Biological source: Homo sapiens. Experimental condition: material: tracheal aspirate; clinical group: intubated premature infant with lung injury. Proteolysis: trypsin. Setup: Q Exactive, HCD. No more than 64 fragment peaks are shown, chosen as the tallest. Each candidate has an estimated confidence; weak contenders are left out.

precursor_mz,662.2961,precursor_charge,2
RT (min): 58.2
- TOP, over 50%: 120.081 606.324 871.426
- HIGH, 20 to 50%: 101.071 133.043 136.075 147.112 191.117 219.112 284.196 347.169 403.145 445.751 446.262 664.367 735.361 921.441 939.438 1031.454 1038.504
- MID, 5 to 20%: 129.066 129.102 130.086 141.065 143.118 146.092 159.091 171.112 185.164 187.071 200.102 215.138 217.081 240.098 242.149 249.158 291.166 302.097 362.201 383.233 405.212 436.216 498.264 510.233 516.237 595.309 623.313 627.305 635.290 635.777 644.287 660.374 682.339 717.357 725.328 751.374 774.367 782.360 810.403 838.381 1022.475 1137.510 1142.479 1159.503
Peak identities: y1 at 147.112; y3 at 291.166; y4 at 362.201; y6 at 606.324; y7 at 735.361; y8 at 921.441; y10 at 1137.510; b2 at 187.071; b3 at 302.097; b4 at 403.145; y1-H2O at 129.102; y1-NH3 at 130.086; y7-H2O at 717.357; immonium F at 120.081; immonium W at 159.091
Likeliest peptide: ADDTWEPFASGK (0.99)
Modifications: none
Theoretical neutral mass: 1322.5779 Da
Explained intensity: 31%
Bond coverage: 8 of 11
Measured neutral mass: 1322.578 Da
Order taken from the database: A1-D2, P7-F8, S10-G11